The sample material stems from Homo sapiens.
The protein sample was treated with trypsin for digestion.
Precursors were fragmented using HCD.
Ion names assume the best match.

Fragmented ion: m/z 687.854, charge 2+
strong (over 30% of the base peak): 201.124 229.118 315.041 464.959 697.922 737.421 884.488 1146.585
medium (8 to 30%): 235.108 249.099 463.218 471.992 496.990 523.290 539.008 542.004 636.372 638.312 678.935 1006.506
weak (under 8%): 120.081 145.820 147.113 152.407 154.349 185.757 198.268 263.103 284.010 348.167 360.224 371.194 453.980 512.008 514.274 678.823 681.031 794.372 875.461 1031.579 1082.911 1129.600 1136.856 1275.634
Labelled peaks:
y1 +K 147.113
y3 +NV 360.224
y4 +Y 523.290
y5 +L 636.372
y6 +T 737.421
y7 +F 884.488
y9 +N[Deamidated]F 1146.585
y10 +E 1275.634
y10++ 638.312
b2 +VE 229.118
a2 201.124
N[Deamidated]F-CO internal 235.108
N[Deamidated]F internal 263.103
immonium F 120.081
Candidate sequences:
1. VEN[Deamidated]FFTLYNVK, confident
Share of listed intensity explained: 49%; Taxon: Homo sapiens; Residues whose order the peaks leave open: N3-F4, N9-V10